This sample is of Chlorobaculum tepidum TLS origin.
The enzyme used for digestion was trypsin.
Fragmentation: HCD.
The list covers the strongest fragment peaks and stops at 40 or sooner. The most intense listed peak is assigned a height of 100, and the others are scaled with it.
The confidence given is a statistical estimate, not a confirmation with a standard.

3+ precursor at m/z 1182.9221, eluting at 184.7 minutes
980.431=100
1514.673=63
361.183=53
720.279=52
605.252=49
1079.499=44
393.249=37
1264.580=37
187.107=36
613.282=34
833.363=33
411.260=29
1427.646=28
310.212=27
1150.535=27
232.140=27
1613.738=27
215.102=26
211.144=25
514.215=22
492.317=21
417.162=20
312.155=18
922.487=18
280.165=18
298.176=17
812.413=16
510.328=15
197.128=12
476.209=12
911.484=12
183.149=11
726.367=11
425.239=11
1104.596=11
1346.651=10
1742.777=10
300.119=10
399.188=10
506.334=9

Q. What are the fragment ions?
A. y2 (232.140), y3 (361.183), y4 (476.209), y5 (605.252), y6 (720.279), y7 (833.363), y8 (980.431), y9 (1079.499), y10 (1150.535), y11 (1264.580), y12 (1427.646), y13 (1514.673), y14 (1613.738), y15 (1742.777), b2 (215.102), b4 (417.162), b5 (514.215), b6 (613.282), b9 (922.487), b11-H2O (1104.596), a2 (187.107), int. PL-CO (183.149), int. PV (197.128), int. PL (211.144), int. TVP-H2O (280.165), int. TVP (298.176), int. SDP (300.119), int. VPL (310.212), int. DPV (312.155), int. VSDP (399.188), int. PLVT (411.260), int. PVPLV (506.334), int. PLVTV (510.328)

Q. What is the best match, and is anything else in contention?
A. DVSDPVPLVTVPSLLGSGAEVSYNAVFIDEDEGR (near certain, 99%)

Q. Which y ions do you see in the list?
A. y2, y3, y4, y5, y6, y7, y8, y9, y10, y11, y12, y13, y14 and y15.

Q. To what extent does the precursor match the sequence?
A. The expected m/z is 1182.9211, making the error +0.9 ppm.